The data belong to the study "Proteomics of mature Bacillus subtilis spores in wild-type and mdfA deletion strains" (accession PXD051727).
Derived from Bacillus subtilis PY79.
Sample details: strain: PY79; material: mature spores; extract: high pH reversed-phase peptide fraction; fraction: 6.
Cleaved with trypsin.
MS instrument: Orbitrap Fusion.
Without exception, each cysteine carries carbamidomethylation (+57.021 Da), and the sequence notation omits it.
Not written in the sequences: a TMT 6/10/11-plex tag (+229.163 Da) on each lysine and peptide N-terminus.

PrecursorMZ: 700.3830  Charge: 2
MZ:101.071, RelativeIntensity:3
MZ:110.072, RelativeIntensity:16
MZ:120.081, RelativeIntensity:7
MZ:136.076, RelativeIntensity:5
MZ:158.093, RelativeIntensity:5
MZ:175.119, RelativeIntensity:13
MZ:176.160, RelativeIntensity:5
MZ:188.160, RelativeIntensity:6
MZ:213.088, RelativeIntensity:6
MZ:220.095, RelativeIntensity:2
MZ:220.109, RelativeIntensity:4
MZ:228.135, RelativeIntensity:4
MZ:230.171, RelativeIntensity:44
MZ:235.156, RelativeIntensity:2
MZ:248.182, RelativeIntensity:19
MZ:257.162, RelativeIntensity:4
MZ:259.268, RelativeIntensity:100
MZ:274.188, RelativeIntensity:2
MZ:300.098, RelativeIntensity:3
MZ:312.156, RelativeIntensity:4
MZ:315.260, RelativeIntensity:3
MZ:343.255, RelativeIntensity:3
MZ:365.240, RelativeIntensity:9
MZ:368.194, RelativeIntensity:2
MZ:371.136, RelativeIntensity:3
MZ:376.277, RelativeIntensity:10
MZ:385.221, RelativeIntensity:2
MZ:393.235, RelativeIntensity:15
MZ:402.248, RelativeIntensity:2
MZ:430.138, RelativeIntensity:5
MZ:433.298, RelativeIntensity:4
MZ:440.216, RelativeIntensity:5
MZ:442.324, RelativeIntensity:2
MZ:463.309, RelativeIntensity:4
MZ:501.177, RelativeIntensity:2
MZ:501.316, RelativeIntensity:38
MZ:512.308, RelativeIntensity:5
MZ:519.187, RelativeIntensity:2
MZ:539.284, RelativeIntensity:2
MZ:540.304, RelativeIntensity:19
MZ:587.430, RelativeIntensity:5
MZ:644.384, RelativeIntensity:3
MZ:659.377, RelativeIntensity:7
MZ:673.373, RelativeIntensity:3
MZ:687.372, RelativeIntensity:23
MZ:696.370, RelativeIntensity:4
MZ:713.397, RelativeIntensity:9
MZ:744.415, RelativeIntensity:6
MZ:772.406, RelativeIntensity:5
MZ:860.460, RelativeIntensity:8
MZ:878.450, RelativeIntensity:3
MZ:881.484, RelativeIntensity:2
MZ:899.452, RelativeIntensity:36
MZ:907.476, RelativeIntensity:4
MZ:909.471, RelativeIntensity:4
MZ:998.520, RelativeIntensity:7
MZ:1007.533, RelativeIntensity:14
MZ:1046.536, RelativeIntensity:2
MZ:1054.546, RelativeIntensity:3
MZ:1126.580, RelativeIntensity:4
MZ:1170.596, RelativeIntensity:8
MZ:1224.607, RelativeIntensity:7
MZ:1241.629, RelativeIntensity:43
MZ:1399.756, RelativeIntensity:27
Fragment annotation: y1 175.119, y2 274.188, y3 402.248, y4 501.316, y6 713.397, y7 860.460, y8 1007.533, b1 393.235, b2 540.304, b3 687.372, b5 899.452, b6 998.520, b7 1126.580, y1-NH3 158.093, y2-NH3 257.162, y3-NH3 385.221, y6-NH3 696.370, a1 365.240, a2 512.308, a3 659.377, p 1399.756, internal-PDV 312.156, internal-PDVQ 440.216, internal-PDVQV 539.284, immonium Q 101.071, immonium F 120.081, immonium Y 136.076, cleaved tag 230.171
Putative peptide: YFFPDVQVR (confidence 0.99)
PTMs: only the fixed ones; Elemental formula: C65[13C]4H99N14[15N]O16; Calculated monoisotopic mass: 1398.7499 Da; Precursor mass error: +1.1 ppm; Bond coverage: 7 of 8; Species: Bacillus subtilis; Neutral mass: 1398.751 Da